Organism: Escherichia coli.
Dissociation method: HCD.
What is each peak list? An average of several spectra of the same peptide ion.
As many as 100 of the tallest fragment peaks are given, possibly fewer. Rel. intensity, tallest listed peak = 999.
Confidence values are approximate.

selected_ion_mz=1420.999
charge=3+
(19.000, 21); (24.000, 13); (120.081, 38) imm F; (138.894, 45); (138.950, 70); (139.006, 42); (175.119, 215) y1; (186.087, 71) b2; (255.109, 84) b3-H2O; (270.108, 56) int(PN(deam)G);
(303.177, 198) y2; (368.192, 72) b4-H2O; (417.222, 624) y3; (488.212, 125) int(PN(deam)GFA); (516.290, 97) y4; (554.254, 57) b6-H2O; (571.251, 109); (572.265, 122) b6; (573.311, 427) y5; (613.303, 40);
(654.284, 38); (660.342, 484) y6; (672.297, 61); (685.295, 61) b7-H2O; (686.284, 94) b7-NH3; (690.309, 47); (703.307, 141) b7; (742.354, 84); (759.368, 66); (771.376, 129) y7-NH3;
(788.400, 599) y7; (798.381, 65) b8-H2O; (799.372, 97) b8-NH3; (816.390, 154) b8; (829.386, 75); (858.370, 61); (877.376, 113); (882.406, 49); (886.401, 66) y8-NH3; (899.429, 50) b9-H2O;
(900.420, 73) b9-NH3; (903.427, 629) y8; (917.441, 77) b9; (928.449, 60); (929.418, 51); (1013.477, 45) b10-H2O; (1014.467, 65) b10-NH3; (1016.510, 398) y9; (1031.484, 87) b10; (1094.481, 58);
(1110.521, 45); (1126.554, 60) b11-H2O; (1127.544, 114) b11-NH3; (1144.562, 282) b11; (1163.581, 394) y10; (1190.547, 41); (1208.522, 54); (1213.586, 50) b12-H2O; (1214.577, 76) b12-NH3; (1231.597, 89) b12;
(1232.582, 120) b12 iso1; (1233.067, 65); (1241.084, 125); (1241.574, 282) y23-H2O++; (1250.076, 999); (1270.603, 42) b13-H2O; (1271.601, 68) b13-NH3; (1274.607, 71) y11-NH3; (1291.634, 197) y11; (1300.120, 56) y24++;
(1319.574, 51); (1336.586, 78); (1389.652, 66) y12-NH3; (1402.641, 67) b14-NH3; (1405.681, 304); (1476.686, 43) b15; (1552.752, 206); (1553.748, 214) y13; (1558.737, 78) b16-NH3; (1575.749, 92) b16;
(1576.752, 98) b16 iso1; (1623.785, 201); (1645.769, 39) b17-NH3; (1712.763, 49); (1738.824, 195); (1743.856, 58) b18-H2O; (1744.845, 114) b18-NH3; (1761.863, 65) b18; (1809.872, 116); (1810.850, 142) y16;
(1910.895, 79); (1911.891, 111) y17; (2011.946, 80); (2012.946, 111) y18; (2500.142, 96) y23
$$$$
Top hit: NASLGEMITNLSGMGVSVPN(deam)GFATTADAFN(deam)QFLDQSGVNQR, 0.95
PTMs: deamidation on N20 and deamidation on N30
Elemental formula: C181H282N50O65S2
Bonds covered: 27 of 40
Source protein: Phosphoenolpyruvate synthase (ppsA, P23538)
Location: 28-68